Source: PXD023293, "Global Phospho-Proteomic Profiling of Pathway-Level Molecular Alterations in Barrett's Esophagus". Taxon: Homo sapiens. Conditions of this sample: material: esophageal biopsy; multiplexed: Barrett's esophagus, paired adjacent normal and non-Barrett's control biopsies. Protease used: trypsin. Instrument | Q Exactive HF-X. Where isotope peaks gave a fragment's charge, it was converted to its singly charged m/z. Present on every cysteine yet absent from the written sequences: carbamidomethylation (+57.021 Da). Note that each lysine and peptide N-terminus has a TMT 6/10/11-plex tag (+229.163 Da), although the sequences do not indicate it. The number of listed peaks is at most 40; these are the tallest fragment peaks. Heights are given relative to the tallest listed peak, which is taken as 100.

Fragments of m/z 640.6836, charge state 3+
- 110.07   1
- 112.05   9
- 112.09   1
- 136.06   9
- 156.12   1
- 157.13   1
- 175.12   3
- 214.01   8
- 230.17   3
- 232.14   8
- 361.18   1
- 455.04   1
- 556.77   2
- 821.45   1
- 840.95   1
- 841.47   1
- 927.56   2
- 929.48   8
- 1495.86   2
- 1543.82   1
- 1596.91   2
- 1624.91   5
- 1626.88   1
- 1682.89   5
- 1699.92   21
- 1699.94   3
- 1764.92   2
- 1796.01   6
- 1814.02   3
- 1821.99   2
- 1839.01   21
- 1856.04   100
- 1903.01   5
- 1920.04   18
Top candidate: M(+15.99)KQEPVRSEEGR
Reliability: 90%
PTMs: oxidation on M1
Explained intensity: 20%
Measured neutral mass: 1919.029 Da
Fragment ions: imm. R-NH3 = 112.09; y1 = 175.12; tag ion = 230.17; y2 = 232.14; y3 = 361.18; b4-CH4SO = 927.56; y8 = 929.48; b9-CH4SO = 1495.86; b10-CH4SO = 1624.91; parent = 1920.04